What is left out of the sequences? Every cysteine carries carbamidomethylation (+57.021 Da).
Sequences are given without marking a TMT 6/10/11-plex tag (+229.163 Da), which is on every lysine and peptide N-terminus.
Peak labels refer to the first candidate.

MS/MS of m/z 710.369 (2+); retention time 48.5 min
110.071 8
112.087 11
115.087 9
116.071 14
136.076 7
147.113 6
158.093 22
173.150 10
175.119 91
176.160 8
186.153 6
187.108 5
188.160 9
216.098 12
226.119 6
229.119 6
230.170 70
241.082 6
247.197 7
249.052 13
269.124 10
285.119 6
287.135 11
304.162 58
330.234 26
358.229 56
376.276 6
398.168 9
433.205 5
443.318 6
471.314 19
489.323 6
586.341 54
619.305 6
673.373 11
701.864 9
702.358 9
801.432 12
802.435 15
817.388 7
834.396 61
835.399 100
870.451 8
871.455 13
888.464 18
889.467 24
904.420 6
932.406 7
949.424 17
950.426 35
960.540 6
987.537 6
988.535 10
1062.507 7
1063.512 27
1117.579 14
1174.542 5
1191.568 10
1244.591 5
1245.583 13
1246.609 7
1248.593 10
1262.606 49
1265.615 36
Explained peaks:
mz,ion
175.12,y1 +R
304.16,y2 +E
433.21,y3 +E
619.31,y5 +SV
834.40,y7 +SQ
949.42,y8 +D
1062.51,y9 +L
358.23,b1 +Q
471.31,b2 +L
586.34,b3 +D
673.37,b4 +S
801.43,b5 +Q
888.46,b6 +S
987.54,b7 +V
158.09,y1-NH3
287.14,y2-NH3
870.45,b6-H2O
330.23,a1
443.32,a2
187.11,internal-SV
216.10,internal-SQ
229.12,internal-LD
112.09,Imm-R-NH3
230.17,intact tag
Peptide call: QLDSQSVEER
P(correct): 99%
Alternatives: none found
Modifications: only the fixed ones
Calculated mass: 1418.7204 Da
Matched intensity: 51%
Cleavages seen: 9 of 9
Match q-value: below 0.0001
Neutral mass: 1418.723 Da
Order not shown by the fragments: none

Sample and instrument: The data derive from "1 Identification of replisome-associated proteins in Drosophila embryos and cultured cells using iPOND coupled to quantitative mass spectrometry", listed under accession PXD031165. The sample analysed here came from Drosophila melanogaster. Peptides were produced with trypsin as the protease. Peptide fragmentation: HCD.